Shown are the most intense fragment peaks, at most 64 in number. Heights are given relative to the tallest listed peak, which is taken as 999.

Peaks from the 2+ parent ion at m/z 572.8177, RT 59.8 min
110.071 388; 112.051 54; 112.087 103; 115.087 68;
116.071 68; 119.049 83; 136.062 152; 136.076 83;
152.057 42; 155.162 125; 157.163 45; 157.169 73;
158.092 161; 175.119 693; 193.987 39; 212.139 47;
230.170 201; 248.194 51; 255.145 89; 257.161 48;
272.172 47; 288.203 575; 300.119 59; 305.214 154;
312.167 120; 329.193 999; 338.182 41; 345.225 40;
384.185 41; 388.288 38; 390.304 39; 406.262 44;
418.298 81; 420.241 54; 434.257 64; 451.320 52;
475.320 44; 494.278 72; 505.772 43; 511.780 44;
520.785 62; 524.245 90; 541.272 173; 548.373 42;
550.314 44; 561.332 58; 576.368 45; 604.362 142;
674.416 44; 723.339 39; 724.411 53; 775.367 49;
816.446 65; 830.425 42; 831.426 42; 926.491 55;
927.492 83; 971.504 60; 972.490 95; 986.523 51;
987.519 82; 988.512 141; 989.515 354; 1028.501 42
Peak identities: y1 (175.119), y2 (272.172), y3 (329.193), y5 (541.272), b1 (418.298), b2 (475.320), b3 (604.362), b5 (816.446), y1-NH3 (158.092), y2-NH3 (255.145), y3-NH3 (312.167), y5-NH3 (524.245), a1 (390.304), a3 (576.368), immonium R-NH3 (112.087), intact tag (305.214)
Peptide candidates:
1. [+304.2071]-LGEPDGPR, probability 99%
Error: -0.0 ppm; Matched intensity: 42%; Bonds covered: 6 of 7; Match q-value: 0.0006; Protein: Obscurin (OBSCN, Q5VST9); Position in protein: 150-157; Organism: Homo sapiens; Stretches of unproven order: P4-D5

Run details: Sample: Homo sapiens. Protein cleavage by trypsin. Spectra were recorded on Orbitrap Exploris 480 using HCD fragmentation.